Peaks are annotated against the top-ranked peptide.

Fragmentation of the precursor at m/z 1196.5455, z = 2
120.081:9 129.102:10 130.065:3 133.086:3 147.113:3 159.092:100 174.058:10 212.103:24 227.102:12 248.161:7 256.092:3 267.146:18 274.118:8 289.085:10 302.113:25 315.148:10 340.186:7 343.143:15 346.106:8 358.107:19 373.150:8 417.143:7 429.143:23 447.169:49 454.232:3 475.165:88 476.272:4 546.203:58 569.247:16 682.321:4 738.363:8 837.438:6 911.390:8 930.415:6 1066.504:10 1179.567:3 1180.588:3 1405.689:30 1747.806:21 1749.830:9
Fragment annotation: [(147.113, "y1 +K"), (248.161, "y2 +T"), (476.272, "y4 +EV"), (738.363, "y6 +FD"), (837.438, "y7 +V"), (1066.504, "y9 +ND"), (1405.689, "y12 +PEI"), (1747.806, "y16"), (174.058, "b1 +(ac)-M"), (289.085, "b2 +D"), (475.165, "b3 +W"), (546.203, "b4 +A"), (129.102, "y1-H2O"), (447.169, "a3"), (212.103, "internal PGG"), (227.102, "internal PE"), (274.118, "internal DW-CO"), (302.113, "internal DW"), (340.186, "internal PEI"), (343.143, "internal PGGM"), (373.150, "internal DWA"), (454.232, "internal PEIN"), (120.081, "imm. F"), (159.092, "imm. W")]
Top hit: (ac)-MDWAVPGGMPEINDVFDEVTK (confident, 99%)
PTMs: acetylation on the N-terminus
Elemental formula: C106H158N24O35S2
Monoisotopic mass: 2391.0763 Da
Explained intensity: 79%
Cleavages seen: 12 of 20
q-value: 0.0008
Order not fixed by the main ion series: P6-M9, P10-I12, N13-D14, F16-D17, E18-V19

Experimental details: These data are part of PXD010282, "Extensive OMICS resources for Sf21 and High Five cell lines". Organisms in this study: Spodoptera frugiperda and Trichoplusia ni. Sample details: strain: Sf21; material: cells; extract: tryptic peptides, high pH reversed-phase prefractionated; method: MaxQuant Andromeda peak list, HCD FTMS. The peptides result from digestion with trypsin. Fragment peaks have been charge-reduced to 1+ wherever their charge could be determined.